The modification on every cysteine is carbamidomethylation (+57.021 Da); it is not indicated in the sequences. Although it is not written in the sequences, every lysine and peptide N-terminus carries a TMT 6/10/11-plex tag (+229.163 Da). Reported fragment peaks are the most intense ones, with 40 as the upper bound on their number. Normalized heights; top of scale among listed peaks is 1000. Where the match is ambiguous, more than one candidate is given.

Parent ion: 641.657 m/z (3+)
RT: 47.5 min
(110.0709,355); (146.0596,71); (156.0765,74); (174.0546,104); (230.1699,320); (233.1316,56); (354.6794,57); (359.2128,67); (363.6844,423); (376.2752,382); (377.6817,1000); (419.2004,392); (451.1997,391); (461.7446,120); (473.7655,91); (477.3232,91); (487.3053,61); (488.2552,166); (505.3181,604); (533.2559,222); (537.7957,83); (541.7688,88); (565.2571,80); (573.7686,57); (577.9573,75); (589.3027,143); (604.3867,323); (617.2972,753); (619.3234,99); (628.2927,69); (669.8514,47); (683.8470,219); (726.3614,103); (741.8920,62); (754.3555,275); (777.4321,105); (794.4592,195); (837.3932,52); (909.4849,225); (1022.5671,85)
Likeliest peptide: EEEHM[Oxidation]IDW[Trp->Kynurenin]VEK, probability 90%
Modified residues: oxidation on M5 and oxidation to kynurenine on W8
Explained intensity: 69%
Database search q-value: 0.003
Organism: Mus musculus
Order not shown by the fragments: none
Matched peaks:
(110.0709,355) H immonium; (146.0596,71) n/a; (156.0765,74) n/a; (174.0546,104) n/a; (230.1699,320) whole tag; (233.1316,56) n/a; (354.6794,57) n/a; (359.2128,67) b1; (363.6844,423) n/a; (376.2752,382) y1; (377.6817,1000) b4^2; (419.2004,392) n/a; (451.1997,391) b5^2; (461.7446,120) n/a; (473.7655,91) n/a; (477.3232,91) n/a; (487.3053,61) y2-H2O; (488.2552,166) b2; (505.3181,604) y2; (533.2559,222) n/a; (537.7957,83) n/a; (541.7688,88) n/a; (565.2571,80) b7^2; (573.7686,57) n/a; (577.9573,75) n/a; (589.3027,143) a3; (604.3867,323) y3; (617.2972,753) b3; (619.3234,99) n/a; (628.2927,69) n/a; (669.8514,47) n/a; (683.8470,219) n/a; (726.3614,103) a4; (741.8920,62) n/a; (754.3555,275) b4; (777.4321,105) y4-NH3; (794.4592,195) y4; (837.3932,52) b5-CH4SO; (909.4849,225) y5; (1022.5671,85) y6

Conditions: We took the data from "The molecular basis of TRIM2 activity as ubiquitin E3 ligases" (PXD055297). Species in the dataset: Homo sapiens and Mus musculus. Recorded for this sample: method: TMT isobaric labelling, high pH reversed-phase fractionation, nanoLC-MS/MS DDA; fraction: fraction 7. Proteolysis was carried out with trypsin. Tandem mass spectra were obtained by HCD.